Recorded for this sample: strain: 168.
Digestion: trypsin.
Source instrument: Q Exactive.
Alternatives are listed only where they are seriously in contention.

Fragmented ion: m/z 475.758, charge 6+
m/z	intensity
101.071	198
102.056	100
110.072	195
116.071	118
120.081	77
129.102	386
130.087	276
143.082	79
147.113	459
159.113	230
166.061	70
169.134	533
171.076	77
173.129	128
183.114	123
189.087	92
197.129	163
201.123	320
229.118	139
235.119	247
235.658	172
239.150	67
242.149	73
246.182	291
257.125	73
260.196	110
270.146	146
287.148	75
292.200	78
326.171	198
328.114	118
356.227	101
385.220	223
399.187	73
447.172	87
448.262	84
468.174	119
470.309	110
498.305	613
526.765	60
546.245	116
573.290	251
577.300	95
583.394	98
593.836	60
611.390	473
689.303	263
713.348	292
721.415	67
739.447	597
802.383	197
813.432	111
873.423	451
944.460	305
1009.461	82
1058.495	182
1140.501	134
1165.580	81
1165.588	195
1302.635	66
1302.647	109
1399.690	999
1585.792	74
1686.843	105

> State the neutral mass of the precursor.
That works out to 2848.504 Da: (m/z − 1.00728) × 6.

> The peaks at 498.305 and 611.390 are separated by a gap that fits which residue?
Delta = 113.085; match: leucine or isoleucine (L/I) (residue mass 113.084).

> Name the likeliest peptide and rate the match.
VREIIQPVEVTSVPHSHQHVEGMIK
Certainty: 99%

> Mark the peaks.
101.071,immonium Q
102.056,immonium E
110.072,immonium H
129.102,y1-H2O
130.087,y1-NH3
147.113,y1
239.150,b2-NH3
260.196,y2
326.171,internal PVE
385.220,b3
448.262,y4
470.309,a4
498.305,b4
577.300,y5
583.394,a5
611.390,b5
739.447,b6
813.432,y7
1165.580,y10
1302.635,y11
1399.690,y12
1585.792,y14
1686.843,y15

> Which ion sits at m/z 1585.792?
The ion observed at m/z 1585.792 is y14. It represents the last 14 residues (SVPHSHQHVEGMIK), charge 1+.

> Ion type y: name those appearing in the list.
y1, y2, y4, y5, y7, y10, y11, y12, y14 and y15.

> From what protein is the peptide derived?
Chemotaxis protein CheV (cheV, P37599), residues 36 to 60.